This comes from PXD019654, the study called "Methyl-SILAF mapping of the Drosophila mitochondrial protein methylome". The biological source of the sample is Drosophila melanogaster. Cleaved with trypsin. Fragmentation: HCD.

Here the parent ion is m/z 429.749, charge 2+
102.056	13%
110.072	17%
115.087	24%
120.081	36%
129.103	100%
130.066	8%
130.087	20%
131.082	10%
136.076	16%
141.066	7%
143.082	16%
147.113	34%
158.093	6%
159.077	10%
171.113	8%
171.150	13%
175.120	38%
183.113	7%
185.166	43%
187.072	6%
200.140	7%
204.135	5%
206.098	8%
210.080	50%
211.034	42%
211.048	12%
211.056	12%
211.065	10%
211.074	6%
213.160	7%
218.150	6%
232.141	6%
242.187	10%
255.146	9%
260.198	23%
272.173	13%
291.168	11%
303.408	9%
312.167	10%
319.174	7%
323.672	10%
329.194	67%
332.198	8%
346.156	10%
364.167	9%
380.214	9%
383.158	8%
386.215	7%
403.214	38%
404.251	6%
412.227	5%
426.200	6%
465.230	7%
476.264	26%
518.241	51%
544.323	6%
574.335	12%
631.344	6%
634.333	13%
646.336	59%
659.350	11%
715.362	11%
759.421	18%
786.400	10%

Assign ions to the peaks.
175.120 [y1+ +R], 272.173 [y2+ +P], 403.214 [y3+ +M], 518.241 [y4+ +D], 646.336 [y5+ +K], 323.672 [y5++], 759.421 [y6+ +L], 380.214 [y6++], 213.160 [b2+ +VL], 158.093 [y1-NH3+], 255.146 [y2-NH3+], 185.166 [a2+]

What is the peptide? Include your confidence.
VLKDMPR (prob. 0.99)

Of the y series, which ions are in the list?
y1, y2, y3, y4, y5 and y6.